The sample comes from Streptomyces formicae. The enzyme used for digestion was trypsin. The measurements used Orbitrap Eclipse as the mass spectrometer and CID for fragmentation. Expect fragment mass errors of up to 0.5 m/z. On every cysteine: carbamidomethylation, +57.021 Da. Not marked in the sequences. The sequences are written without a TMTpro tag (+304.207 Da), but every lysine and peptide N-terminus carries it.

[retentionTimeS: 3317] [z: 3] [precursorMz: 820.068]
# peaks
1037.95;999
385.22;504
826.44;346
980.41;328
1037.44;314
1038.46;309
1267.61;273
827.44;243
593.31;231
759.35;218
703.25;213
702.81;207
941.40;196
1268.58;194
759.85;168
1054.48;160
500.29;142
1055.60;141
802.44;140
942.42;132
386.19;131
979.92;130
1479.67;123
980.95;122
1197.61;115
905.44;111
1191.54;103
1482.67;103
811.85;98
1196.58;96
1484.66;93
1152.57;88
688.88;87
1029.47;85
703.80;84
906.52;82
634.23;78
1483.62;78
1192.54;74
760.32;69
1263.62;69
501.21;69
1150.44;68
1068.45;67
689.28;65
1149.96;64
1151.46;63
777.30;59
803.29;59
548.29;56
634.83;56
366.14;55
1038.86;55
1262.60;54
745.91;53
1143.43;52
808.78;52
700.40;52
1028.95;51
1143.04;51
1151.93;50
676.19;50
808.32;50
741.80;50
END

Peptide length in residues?
A total of 18 residues.

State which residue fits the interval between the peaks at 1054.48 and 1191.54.
Gap 137.06: histidine (H), residue mass 137.06.

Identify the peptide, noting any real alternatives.
NEQTQYQAHLDPNDDPLR
Assignment confidence: 99%

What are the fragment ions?
| m/z | ion |
|---|---|
| 385.22 | y3 |
| 386.19 | y3 M+1 |
| 500.29 | y4 |
| 548.29 | b2 |
| 703.25 | b9++ |
| 759.85 | b10++ |
| 826.44 | y7 |
| 905.44 | b5 |
| 906.52 | b5 M+1 |
| 941.40 | y8 |
| 942.42 | y8 M+1 |
| 980.41 | b14++ |
| 1037.95 | b15++ |
| 1054.48 | y9 |
| 1068.45 | b6 |
| 1143.04 | b17++ |
| 1191.54 | y10 |
| 1192.54 | y10 M+1 |
| 1196.58 | b7 |
| 1262.60 | y11 |
| 1267.61 | b8 |
| 1268.58 | b8 M+1 |

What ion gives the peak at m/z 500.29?
mz=500.29; ion=y4; description=the last 4 residues (DPLR), charge 1+

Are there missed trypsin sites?
None were missed.